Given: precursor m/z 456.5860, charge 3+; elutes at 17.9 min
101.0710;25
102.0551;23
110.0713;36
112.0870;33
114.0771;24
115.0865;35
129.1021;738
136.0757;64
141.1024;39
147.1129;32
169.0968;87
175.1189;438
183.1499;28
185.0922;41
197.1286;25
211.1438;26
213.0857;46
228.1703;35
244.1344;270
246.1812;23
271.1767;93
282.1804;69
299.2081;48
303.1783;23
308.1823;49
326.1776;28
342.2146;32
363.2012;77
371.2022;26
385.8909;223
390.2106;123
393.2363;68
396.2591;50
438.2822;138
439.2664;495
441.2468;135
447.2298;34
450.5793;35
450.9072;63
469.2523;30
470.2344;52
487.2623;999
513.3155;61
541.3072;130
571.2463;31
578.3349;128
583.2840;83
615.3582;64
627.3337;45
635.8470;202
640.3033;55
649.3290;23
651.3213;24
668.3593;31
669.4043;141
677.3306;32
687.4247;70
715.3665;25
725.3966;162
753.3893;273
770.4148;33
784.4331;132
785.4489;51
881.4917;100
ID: PDVRDGLKPSQR [near certain, 99%]
PTMs: none
Formula: C57H98N20O19
Calculated mass: 1366.7317 Da
Precursor error: +3.3 ppm
Explained intensity: 57%
Bond coverage: 9 of 11
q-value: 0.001
Cleavage: one end was not made by the enzyme
Fragment matches:
101.0710;25 (imm(Q))
102.0551;23 (?)
110.0713;36 (?)
112.0870;33 (imm(R-NH3))
114.0771;24 (?)
115.0865;35 (?)
129.1021;738 (?)
136.0757;64 (?)
141.1024;39 (?)
147.1129;32 (?)
169.0968;87 (?)
175.1189;438 (y1)
183.1499;28 (?)
185.0922;41 (a2)
197.1286;25 (?)
211.1438;26 (?)
213.0857;46 (b2)
228.1703;35 (?)
244.1344;270 (y4++)
246.1812;23 (?)
271.1767;93 (?)
282.1804;69 (?)
299.2081;48 (int. GLK)
303.1783;23 (y2)
308.1823;49 (y5++)
326.1776;28 (?)
342.2146;32 (?)
363.2012;77 (?)
371.2022;26 (int. DVR)
385.8909;223 (y10+++)
390.2106;123 (y3)
393.2363;68 (y7++)
396.2591;50 (int. GLKP)
438.2822;138 (?)
439.2664;495 (?)
441.2468;135 (b8++)
447.2298;34 (?)
450.5793;35 (precursor-H2O+++)
450.9072;63 (precursor-NH3+++)
469.2523;30 (y4-H2O)
470.2344;52 (y4-NH3)
487.2623;999 (y4)
513.3155;61 (?)
541.3072;130 (?)
571.2463;31 (?)
578.3349;128 (y10++)
583.2840;83 (b5)
615.3582;64 (y5)
627.3337;45 (y11-NH3++)
635.8470;202 (y11++)
640.3033;55 (b6)
649.3290;23 (?)
651.3213;24 (?)
668.3593;31 (?)
669.4043;141 (?)
677.3306;32 (?)
687.4247;70 (?)
715.3665;25 (?)
725.3966;162 (a7)
753.3893;273 (b7)
770.4148;33 (?)
784.4331;132 (?)
785.4489;51 (?)
881.4917;100 (b8)

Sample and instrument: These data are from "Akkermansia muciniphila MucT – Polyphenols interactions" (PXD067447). Sample species: Akkermansia muciniphila ATCC BAA-835. Sample details: strain: MucT (ATCC BAA-835); material: cells; medium: basal medium; treatment: vehicle control; time: 12 h. Protease: trypsin. Fragmentation: HCD; instrument: Orbitrap Exploris 480.